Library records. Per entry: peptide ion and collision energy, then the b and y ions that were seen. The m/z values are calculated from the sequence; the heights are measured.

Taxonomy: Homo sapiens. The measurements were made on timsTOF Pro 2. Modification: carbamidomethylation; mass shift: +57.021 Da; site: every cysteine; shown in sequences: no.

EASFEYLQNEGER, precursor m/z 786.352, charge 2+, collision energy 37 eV
<pre>
(288.119;40) (b3);
(361.183;41) (y3);
(435.187;29) (b4);
(490.226;34) (y4);
(564.230;18) (b5);
(604.269;40) (y5);
(727.293;13) (b6);
(732.327;72) (y6);
(840.377;4) (b7);
(845.411;72) (y7);
(1008.474;100) (y8);
(1137.517;23) (y9);
(1211.521;4) (b10);
(1284.585;6) (y10);
(1371.618;19) (y11);
(1442.655;15) (y12)
</pre>

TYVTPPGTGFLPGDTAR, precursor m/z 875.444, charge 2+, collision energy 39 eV
<pre>
(265.118;44) (b2);
(364.187;56) (b3);
(465.234;100) (b4);
(562.287;30) (b5);
(616.305;25) (y6);
(659.340;15) (b6);
(729.389;46) (y7);
(817.409;33) (b8);
(874.431;20) (b9);
(876.457;56) (y8);
(933.479;37) (y9);
(1091.548;15) (y11);
(1134.583;15) (b11);
(1188.601;13) (y12);
(1285.654;22) (y13);
(1288.657;29) (b13);
(1386.701;36) (y14)
</pre>

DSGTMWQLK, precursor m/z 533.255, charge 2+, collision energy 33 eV
<pre>
(260.197;100) (y2);
(361.135;47) (b4);
(388.255;76) (y3);
(574.335;37) (y4);
(678.255;38) (b6);
(705.375;32) (y5);
(806.423;31) (y6);
(863.444;47) (y7)
</pre>

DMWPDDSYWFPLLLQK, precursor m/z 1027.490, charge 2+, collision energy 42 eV
<pre>
(275.171;72) (y2);
(388.255;30) (y3);
(433.154;13) (b3);
(501.340;79) (y4);
(614.424;71) (y5);
(711.476;97) (y6);
(760.261;57) (b6);
(847.293;59) (b7);
(858.545;62) (y7);
(1010.356;60) (b8);
(1044.624;27) (y8);
(1196.435;51) (b9);
(1207.687;100) (y9);
(1294.719;67) (y10);
(1343.504;34) (b10);
(1524.773;47) (y12);
(1621.826;30) (y13)
</pre>

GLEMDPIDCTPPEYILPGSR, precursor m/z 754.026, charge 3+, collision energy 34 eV
<pre>
(416.225;43) (y4);
(529.309;79) (y5);
(564.806;100) (y10^2);
(615.330;88) (y11^2);
(642.393;27) (y6);
(643.276;64) (b6);
(756.360;28) (b7);
(805.457;30) (y7);
(1031.552;77) (y9);
(1128.605;45) (y10);
(1132.465;60) (b10)
</pre>

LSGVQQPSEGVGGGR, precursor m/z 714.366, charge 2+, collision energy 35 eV
<pre>
(346.183;13) (y4);
(357.213;14) (b4);
(485.272;42) (b5);
(502.273;41) (y6);
(613.330;31) (b6);
(631.316;13) (y7);
(718.348;24) (y8);
(797.415;42) (b8);
(815.401;100) (y9);
(926.458;43) (b9);
(943.459;31) (y10);
(1071.518;35) (y11);
(1170.586;45) (y12);
(1227.608;26) (y13)
</pre>